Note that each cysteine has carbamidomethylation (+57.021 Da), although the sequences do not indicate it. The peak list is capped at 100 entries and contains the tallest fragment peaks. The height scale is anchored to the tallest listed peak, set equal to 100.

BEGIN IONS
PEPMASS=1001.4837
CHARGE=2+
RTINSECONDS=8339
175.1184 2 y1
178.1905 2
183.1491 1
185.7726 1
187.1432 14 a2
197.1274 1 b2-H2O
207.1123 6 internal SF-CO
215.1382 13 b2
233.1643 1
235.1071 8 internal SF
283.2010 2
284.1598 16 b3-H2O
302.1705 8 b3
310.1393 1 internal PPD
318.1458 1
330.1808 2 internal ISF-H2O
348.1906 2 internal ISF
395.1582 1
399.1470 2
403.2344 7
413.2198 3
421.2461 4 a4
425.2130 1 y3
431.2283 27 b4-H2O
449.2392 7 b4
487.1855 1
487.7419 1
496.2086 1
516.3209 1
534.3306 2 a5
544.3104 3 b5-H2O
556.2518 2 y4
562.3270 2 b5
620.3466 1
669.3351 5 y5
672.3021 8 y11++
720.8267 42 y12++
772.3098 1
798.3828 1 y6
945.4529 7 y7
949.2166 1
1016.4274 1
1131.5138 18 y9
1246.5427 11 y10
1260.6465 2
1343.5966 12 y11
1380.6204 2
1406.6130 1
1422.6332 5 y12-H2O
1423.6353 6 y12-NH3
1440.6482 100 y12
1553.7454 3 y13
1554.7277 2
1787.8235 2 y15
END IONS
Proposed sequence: TISFIPPDGEFELMSYR
How sure: firm
Alternatives: none close
Modifications: none; Calculated monoisotopic mass: 2000.9554 Da; Mass error: -1.3 ppm; Bond coverage: 13 of 16; Source protein: AP-1 complex subunit mu-1 (AP1M1, Q9BXS5); Species: Homo sapiens; Precursor neutral mass: 2000.953 Da

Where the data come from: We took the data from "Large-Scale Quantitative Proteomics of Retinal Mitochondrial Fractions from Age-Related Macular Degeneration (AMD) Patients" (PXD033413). Derived from Homo sapiens. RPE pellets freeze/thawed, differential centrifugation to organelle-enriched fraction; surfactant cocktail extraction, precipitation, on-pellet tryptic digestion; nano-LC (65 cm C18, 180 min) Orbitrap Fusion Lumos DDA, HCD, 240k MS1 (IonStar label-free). Experimental condition: material: retinal pigment epithelium, organelle-enriched fraction; clinical group: early AMD (Minnesota Grading System stage 2). Digestion enzyme: trypsin. Instrument for these spectra: Orbitrap Fusion Lumos.